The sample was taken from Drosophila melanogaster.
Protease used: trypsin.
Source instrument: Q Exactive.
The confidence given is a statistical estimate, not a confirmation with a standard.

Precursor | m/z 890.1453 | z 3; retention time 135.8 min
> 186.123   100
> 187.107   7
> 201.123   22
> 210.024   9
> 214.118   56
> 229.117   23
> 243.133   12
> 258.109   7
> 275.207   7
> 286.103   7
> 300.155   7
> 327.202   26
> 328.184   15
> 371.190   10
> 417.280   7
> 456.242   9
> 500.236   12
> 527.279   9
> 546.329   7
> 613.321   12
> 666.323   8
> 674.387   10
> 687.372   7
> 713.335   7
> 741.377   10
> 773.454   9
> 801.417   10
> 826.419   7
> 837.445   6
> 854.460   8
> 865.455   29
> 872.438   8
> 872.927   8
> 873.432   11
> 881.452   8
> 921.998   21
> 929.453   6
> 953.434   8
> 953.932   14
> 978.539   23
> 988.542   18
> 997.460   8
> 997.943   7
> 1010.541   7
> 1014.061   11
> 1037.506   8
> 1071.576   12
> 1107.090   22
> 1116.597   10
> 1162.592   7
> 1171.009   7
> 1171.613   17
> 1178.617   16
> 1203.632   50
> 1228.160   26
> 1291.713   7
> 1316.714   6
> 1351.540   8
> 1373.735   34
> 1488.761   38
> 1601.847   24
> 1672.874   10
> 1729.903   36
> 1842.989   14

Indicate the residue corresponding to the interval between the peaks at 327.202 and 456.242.
The difference is 129.040, which corresponds to glutamate (E), residue mass 129.043.

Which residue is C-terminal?
Lysine (K).

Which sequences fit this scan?
NVLEADALLGAIDGISQSQVQEAAKK (very high, 99%)

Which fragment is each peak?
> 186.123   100 a2
> 187.107   7 n/a
> 201.123   22 int(IS)
> 210.024   9 n/a
> 214.118   56 b2
> 229.117   23 int(ID)
> 243.133   12 int(LE)
> 258.109   7 int(QE)
> 275.207   7 y2
> 286.103   7 n/a
> 300.155   7 int(DAL)
> 327.202   26 b3
> 328.184   15 n/a
> 371.190   10 int(ADAL)
> 417.280   7 y4
> 456.242   9 b4
> 500.236   12 n/a
> 527.279   9 b5
> 546.329   7 y5
> 613.321   12 n/a
> 666.323   8 n/a
> 674.387   10 y6
> 687.372   7 y13++
> 713.335   7 n/a
> 741.377   10 n/a
> 773.454   9 y7
> 801.417   10 y15++
> 826.419   7 b8
> 837.445   6 n/a
> 854.460   8 n/a
> 865.455   29 y17++
> 872.438   8 n/a
> 872.927   8 n/a
> 873.432   11 n/a
> 881.452   8 n/a
> 921.998   21 y18++
> 929.453   6 n/a
> 953.434   8 n/a
> 953.932   14 n/a
> 978.539   23 y19++
> 988.542   18 y9
> 997.460   8 n/a
> 997.943   7 n/a
> 1010.541   7 n/a
> 1014.061   11 y20++
> 1037.506   8 n/a
> 1071.576   12 y21++
> 1107.090   22 y22++
> 1116.597   10 y10
> 1162.592   7 n/a
> 1171.009   7 n/a
> 1171.613   17 y23++
> 1178.617   16 n/a
> 1203.632   50 y11
> 1228.160   26 y24++
> 1291.713   7 n/a
> 1316.714   6 y12
> 1351.540   8 n/a
> 1373.735   34 y13
> 1488.761   38 y14
> 1601.847   24 y15
> 1672.874   10 y16
> 1729.903   36 y17
> 1842.989   14 y18

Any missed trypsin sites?
1 missed: after K25.

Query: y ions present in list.
y2, y4, y5, y6, y7, y9, y10, y11, y12, y13, y14, y15, y16, y17, y18, y19, y20, y21, y22, y23 and y24.

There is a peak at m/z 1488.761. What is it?
You are looking at y14 at m/z 1488.761, which corresponds to the last 14 residues (DGISQSQVQEAAKK), charge 1+.